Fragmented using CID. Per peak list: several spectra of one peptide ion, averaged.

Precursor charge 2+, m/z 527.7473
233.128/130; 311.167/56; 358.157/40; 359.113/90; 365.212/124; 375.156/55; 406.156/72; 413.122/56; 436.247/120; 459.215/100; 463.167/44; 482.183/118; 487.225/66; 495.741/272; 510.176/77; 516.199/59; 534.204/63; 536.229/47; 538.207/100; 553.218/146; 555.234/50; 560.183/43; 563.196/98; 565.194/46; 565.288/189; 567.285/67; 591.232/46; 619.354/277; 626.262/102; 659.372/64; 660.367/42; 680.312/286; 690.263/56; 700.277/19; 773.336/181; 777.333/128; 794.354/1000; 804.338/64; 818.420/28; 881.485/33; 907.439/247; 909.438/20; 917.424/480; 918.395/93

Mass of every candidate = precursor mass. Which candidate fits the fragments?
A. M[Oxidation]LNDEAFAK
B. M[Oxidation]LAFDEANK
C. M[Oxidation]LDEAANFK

The answer is A, M[Oxidation]LNDEAFAK.

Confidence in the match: almost certain
Labelled peaks:
y(3) +FAK 365.21
y(4) +A 436.25
y(5) +E 565.29
y(6) +D 680.31
y(7) +N 794.35
y(8) +L 907.44
b(6) 690.26
y(7)-NH3 777.33
b(3)-CH4SO 311.17
b(5)-CH4SO 555.23
b(6)-CH4SO 626.26
b(7)-CH4SO 773.34
a(2) 233.13
parent-CH4SO++ 495.74
int. NDE 359.11
int. DEAF 463.17